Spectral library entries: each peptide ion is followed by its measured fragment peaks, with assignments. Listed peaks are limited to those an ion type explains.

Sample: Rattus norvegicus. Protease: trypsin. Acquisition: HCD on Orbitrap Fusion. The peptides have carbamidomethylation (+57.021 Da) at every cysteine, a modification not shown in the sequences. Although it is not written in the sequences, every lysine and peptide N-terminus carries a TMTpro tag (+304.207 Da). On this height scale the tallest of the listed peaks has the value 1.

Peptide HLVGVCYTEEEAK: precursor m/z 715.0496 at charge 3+
1. 136.076 | 0.133 Imm-Y
2. 157.097 | 0.026 internal-VG
3. 203.103 | 0.046 internal-TE-CO
4. 213.087 | 0.047 internal-TE-H2O
5. 221.640 | 0.096 b1 2+
6. 231.098 | 0.080 internal-TE
7. 237.123 | 0.026 internal-YT-CO
8. 241.082 | 0.111 internal-EE-H2O
9. 247.108 | 0.037 internal-YT-H2O
10. 259.092 | 0.052 internal-EE
11. 260.106 | 0.023 internal-VC
12. 265.118 | 0.026 internal-YT
13. 278.182 | 0.253 b2 2+
14. 296.106 | 0.134 internal-CY-CO
15. 305.214 | 0.110 cleaved tag
16. 317.128 | 0.068 internal-GVC
17. 324.101 | 0.078 internal-CY
18. 327.716 | 0.190 b3 2+
19. 342.129 | 0.021 internal-TEE-H2O
20. 356.227 | 0.681 b4 2+
21. 360.140 | 0.031 internal-TEE
22. 405.761 | 0.126 b5 2+
23. 407.138 | 0.191 internal-CYT-H2O
24. 414.278 | 0.197 a1
25. 425.148 | 0.064 internal-CYT
26. 442.273 | 1.000 b1
27. 451.320 | 0.524 y1
28. 485.777 | 0.135 b6 2+
29. 522.357 | 0.459 y2
30. 527.362 | 0.094 a2
31. 555.357 | 0.541 b2
32. 608.827 | 0.061 b8-H2O 2+
33. 626.430 | 0.060 a3
34. 633.389 | 0.069 y3-H2O
35. 651.400 | 0.173 y3
36. 654.426 | 0.337 b3
37. 711.447 | 0.341 b4
38. 762.432 | 0.050 y4-H2O
39. 780.442 | 0.145 y4
40. 782.520 | 0.114 a5
41. 810.515 | 0.264 b5
42. 891.477 | 0.029 y5-H2O
43. 909.486 | 0.052 y5
44. 970.545 | 0.028 b6
45. 1010.533 | 0.044 y6
Chance of being right: 99%

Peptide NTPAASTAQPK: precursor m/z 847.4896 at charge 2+
1. 169.097 | 0.022 internal-PA
2. 240.134 | 0.046 internal-PAA
3. 305.214 | 0.145 cleaved tag
4. 391.262 | 0.056 a1
5. 419.257 | 0.357 b1
6. 451.320 | 0.145 y1
7. 492.310 | 0.131 a2
8. 502.295 | 0.045 b2-H2O
9. 520.305 | 0.314 b2
10. 548.372 | 1.000 y2
11. 658.420 | 0.071 y3-H2O
12. 659.403 | 0.077 y3-NH3
13. 676.430 | 0.022 y3
14. 688.394 | 0.152 b4
15. 731.436 | 0.033 a5
16. 747.469 | 0.038 y4
17. 759.432 | 0.130 b5
18. 828.453 | 0.023 b6-H2O
19. 838.978 | 0.019 precursor-NH3 2+
20. 929.500 | 0.058 b7-H2O
21. 935.550 | 0.032 y6
22. 947.513 | 0.057 b7
23. 1000.538 | 0.034 b8-H2O
24. 1006.585 | 0.020 y7
25. 1018.547 | 0.079 b8
26. 1118.609 | 0.017 a9
27. 1146.607 | 0.101 b9
28. 1174.675 | 0.044 y9
Chance of being right: 99%

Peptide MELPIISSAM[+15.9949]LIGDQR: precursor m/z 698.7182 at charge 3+
1. 157.109 | 0.026 y1-H2O
2. 158.092 | 0.035 y1-NH3
3. 175.119 | 0.093 y1
4. 183.149 | 0.135 internal-LP-CO
5. 211.144 | 0.079 internal-LP
6. 285.167 | 0.065 y2-H2O
7. 286.151 | 0.131 y2-NH3
8. 303.177 | 0.944 y2
9. 305.214 | 0.059 cleaved tag
10. 324.228 | 0.023 internal-LPI
11. 408.259 | 0.026 a1
12. 436.255 | 0.108 b1
13. 475.226 | 0.071 y4
14. 537.302 | 0.052 a2
15. 565.297 | 0.548 b2
16. 588.310 | 0.034 y5
17. 650.386 | 0.080 a3
18. 677.379 | 0.019 precursor-CH4SO 3+
19. 678.381 | 1.000 b3
20. 701.395 | 0.040 y6
21. 775.433 | 0.057 b4
22. 855.467 | 0.045 y8-CH4SO
23. 860.522 | 0.047 a5
24. 888.518 | 0.223 b5
25. 942.500 | 0.069 y9-CH4SO
26. 1029.532 | 0.173 y10-CH4SO
27. 1142.616 | 0.072 y11-CH4SO
28. 1255.697 | 0.020 y12-CH4SO
29. 1352.755 | 0.054 y13-CH4SO
Chance of being right: 90%

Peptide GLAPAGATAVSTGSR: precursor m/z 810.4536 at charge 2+
1. 175.119 | 0.132 y1
2. 226.119 | 0.078 internal-PAG
3. 302.149 | 0.053 y3-NH3
4. 305.214 | 0.307 cleaved tag
5. 319.173 | 0.047 y3
6. 334.241 | 0.098 a1
7. 362.235 | 1.000 b1
8. 398.203 | 0.050 internal-PAGAT
9. 447.325 | 0.251 a2
10. 469.240 | 0.083 internal-PAGATA
11. 475.320 | 0.643 b2
12. 507.253 | 0.092 y5
13. 518.362 | 0.052 a3
14. 546.357 | 0.520 b3
15. 606.321 | 0.064 y6
16. 677.357 | 0.067 y7
17. 714.446 | 0.054 b5
18. 771.468 | 0.053 b6
19. 842.504 | 0.045 b7
20. 906.465 | 0.094 y10
21. 977.500 | 0.077 y11
22. 1056.542 | 0.069 y12-H2O
23. 1074.552 | 0.529 y12
24. 1145.590 | 0.173 y13
25. 1258.672 | 0.086 y14
Chance of being right: 99%

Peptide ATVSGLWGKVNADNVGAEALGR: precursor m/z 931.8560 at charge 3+
1. 158.092 | 0.240 y1-NH3
2. 175.119 | 0.407 y1
3. 232.140 | 0.125 y2
4. 305.214 | 0.421 cleaved tag
5. 348.257 | 0.304 a1
6. 376.251 | 0.543 b1
7. 416.261 | 0.404 y4
8. 477.300 | 0.352 b2
9. 548.373 | 0.148 a3
10. 558.357 | 0.092 b3-H2O
11. 576.368 | 0.220 b3
12. 616.341 | 0.098 y6
13. 663.398 | 0.190 b4
14. 673.361 | 0.154 y7
15. 720.420 | 0.223 b5
16. 754.956 | 0.179 b9 2+
17. 772.431 | 0.092 y8
18. 805.509 | 0.115 a6
19. 833.505 | 0.339 b6
20. 886.474 | 1.000 y9
21. 1001.495 | 0.128 y10
22. 1019.588 | 0.093 b7
23. 1072.535 | 0.150 y11
24. 1186.578 | 0.297 y12
25. 1285.644 | 0.132 y13
Chance of being right: 99%

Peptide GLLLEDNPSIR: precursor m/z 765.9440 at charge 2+
1. 157.097 | 0.027 internal-PS-CO
2. 158.092 | 0.051 y1-NH3
3. 167.081 | 0.028 internal-PS-H2O
4. 175.119 | 0.237 y1
5. 185.092 | 0.032 internal-PS
6. 212.103 | 0.030 internal-NP
7. 271.176 | 0.033 y2-NH3
8. 280.165 | 0.024 internal-PSI-H2O
9. 288.203 | 0.048 y2
10. 298.176 | 0.016 internal-PSI
11. 305.214 | 0.056 cleaved tag
12. 334.240 | 0.015 a1
13. 362.235 | 0.145 b1
14. 375.234 | 0.018 y3
15. 447.324 | 0.072 a2
16. 454.277 | 0.018 y4-H2O
17. 455.261 | 0.112 y4-NH3
18. 472.287 | 0.180 y4
19. 475.319 | 0.170 b2
20. 560.409 | 0.032 a3
21. 568.319 | 0.049 y5-H2O
22. 569.303 | 0.160 y5-NH3
23. 586.330 | 1.000 y5
24. 588.403 | 0.218 b3
25. 701.357 | 0.109 y6
26. 701.487 | 0.095 b4
27. 830.399 | 0.029 y7
28. 830.531 | 0.042 b5
29. 943.484 | 0.043 y8
30. 945.556 | 0.098 b6
31. 1056.568 | 0.033 y9
32. 1059.599 | 0.052 b7
33. 1169.650 | 0.017 y10
Chance of being right: 99%